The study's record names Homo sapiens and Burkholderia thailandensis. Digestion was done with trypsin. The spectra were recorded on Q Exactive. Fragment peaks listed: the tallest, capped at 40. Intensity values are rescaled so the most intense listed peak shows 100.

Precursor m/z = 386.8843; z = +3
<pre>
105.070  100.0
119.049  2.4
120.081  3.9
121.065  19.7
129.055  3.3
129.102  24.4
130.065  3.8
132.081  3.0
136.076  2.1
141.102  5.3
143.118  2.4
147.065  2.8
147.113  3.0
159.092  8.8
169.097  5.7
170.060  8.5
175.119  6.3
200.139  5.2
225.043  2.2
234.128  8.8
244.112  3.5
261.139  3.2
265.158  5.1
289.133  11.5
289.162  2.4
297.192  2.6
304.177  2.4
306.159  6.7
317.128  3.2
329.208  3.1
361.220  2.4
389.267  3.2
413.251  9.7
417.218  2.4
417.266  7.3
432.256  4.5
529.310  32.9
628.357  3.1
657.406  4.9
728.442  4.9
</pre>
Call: WFPAKPASVR
ID confidence: 99%
Mods: none | Theoretical neutral mass: 1157.6346 Da | Explained intensity: 28% | Bond coverage: 7 of 9 | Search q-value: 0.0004 | Protein's organism: Burkholderia thailandensis | Observed mass: 1157.631 Da
Peak assignments: 175.119 y1, 361.220 y3, 432.256 y4, 529.310 y5, 265.158 y5(2+), 657.406 y6, 329.208 y6(2+), 728.442 y7, 413.251 y8(2+), 306.159 a2, 297.192 PAK internal, 120.081 imm. F, 159.092 imm. W